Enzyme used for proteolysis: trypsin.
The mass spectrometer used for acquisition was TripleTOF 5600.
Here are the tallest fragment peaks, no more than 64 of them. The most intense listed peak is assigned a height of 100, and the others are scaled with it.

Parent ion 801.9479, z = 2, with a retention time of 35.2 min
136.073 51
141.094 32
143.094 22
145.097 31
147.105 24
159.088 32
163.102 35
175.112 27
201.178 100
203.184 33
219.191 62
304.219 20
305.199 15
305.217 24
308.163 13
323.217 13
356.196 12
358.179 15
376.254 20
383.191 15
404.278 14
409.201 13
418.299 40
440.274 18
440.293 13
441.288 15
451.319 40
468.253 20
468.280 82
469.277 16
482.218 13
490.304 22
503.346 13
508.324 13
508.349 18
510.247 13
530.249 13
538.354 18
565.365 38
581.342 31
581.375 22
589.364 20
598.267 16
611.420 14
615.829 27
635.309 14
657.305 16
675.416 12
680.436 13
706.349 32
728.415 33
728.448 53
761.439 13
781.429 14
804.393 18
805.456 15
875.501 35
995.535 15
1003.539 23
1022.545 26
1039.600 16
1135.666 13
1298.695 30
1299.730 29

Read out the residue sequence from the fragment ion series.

From precursor m/z 801.9479 and charge 2+, the neutral mass comes to 1601.881 Da.

Reading the y ions from the C-terminus, with water plus a proton (19.018) as the start:
y1 451.319: +432.301 = K(+304.21)
y2 508.349: +57.030 = G
y3 565.365: +57.016 = G
y(n) 1135.666: +570.301 = an open gap
From: last y ion; to: whole peptide (MH+); difference: 467.22 = Y with the terminal +304.21

b series, N-terminal residue first, counted from a proton (1.007):
b1 468.280: +467.273 = Y with the terminal +304.21
b2 581.375: +113.095 = L/I
b4 875.501: +294.126 = perhaps F + F

From b 875.501, y 565.365 and the neutral mass: 163.03 = Y

These singly charged ions give only part of the sequence: (+304.21)-YL{294.126}YGGK(+304.21). Read L as L or I.

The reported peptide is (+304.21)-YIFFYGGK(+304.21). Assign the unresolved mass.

FF accounts for the 294.126 gap (calc. 294.137).
Whole peptide: calculated 1601.907 Da, measured 1601.881.

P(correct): 0.99
Peak assignments:
m/z 136.07: immonium Y
m/z 356.20: y4-NH3^2+
m/z 440.27: a1
m/z 451.32: y1
m/z 468.28: b1
m/z 508.35: y2
m/z 565.37: y3
m/z 581.38: b2
m/z 728.42: b3
m/z 875.50: b4
m/z 1022.55: y6
m/z 1135.67: y7